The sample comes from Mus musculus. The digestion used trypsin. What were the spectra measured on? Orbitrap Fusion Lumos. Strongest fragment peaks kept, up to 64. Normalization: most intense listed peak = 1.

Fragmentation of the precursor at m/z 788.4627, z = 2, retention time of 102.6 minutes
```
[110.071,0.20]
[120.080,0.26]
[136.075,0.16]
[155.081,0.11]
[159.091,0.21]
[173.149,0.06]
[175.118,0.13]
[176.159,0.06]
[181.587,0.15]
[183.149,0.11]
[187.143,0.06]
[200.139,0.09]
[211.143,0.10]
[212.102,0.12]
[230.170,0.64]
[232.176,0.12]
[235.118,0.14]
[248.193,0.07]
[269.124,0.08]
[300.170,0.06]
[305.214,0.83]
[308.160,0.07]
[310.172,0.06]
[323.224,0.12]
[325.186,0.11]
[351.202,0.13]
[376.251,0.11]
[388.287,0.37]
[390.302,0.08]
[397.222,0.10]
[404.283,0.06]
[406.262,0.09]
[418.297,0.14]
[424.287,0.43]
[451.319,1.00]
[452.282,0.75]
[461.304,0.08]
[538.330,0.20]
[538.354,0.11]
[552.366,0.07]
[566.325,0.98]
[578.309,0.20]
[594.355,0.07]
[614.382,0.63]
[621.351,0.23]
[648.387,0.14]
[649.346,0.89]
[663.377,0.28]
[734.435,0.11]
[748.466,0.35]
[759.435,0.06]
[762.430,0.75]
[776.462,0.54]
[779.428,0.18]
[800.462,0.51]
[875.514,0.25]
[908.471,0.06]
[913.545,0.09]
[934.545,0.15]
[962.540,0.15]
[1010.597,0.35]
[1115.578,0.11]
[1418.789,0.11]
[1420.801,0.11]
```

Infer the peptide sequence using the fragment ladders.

The precursor has m/z 788.4627 and charge 2+, which gives a neutral mass of 1574.911 Da.

y ladder as read from the C-terminus, with water plus a proton (19.018) as the base:
y1 451.319: +432.301 = K(+304.21)
y2 614.382: +163.063 = Y
y3 800.462: +186.080 = W
y4 913.545: +113.083 = L/I
y5 1010.597: +97.052 = P
Last y ion to MH+: 565.32 = a gap that may be F + N, after taking off the terminal +304.21 (this step gives no order)

Take a proton (1.007) as the start and read the b series from the N-terminus:
b1 452.282: +451.275 = F with the terminal +304.21
b2 566.325: +114.043 = N
b3 663.377: +97.052 = P
b4 776.462: +113.085 = L/I
b5 962.540: +186.078 = W
MH+ minus water minus the last b ion: 595.37 = a gap that may be K(+304.21) + Y (this step gives no order)

Record: peptide (tmtpro)-FNPLWYK(tmtpro), matched; mass 1574.911 Da, calculated. Telling L from I takes more than these masses.

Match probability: 99%
Annotation: immonium F 120.080, immonium Y 136.075, immonium W 159.091, internal PL-CO 183.149, internal PL 211.143, internal NP 212.102, internal LW 300.170, cleaved tag 305.214, internal NPL 325.186, internal PLW 397.222, a1 424.287, y1 451.319, b1 452.282, a2 538.330, b2 566.325, y2 614.382, b3 663.377, a4 748.466, b4-NH3 759.435, b4 776.462, y3 800.462, y4 913.545, a5 934.545, b5 962.540, y5 1010.597
Looks chimeric with: (tmtpro)-TDGALLVNAM(ox)FFK(tmtpro)PHWDEK(tmtpro) (4+), giving b3 578.309, b4 649.346, b5 762.430, b6 875.514, y6 1115.578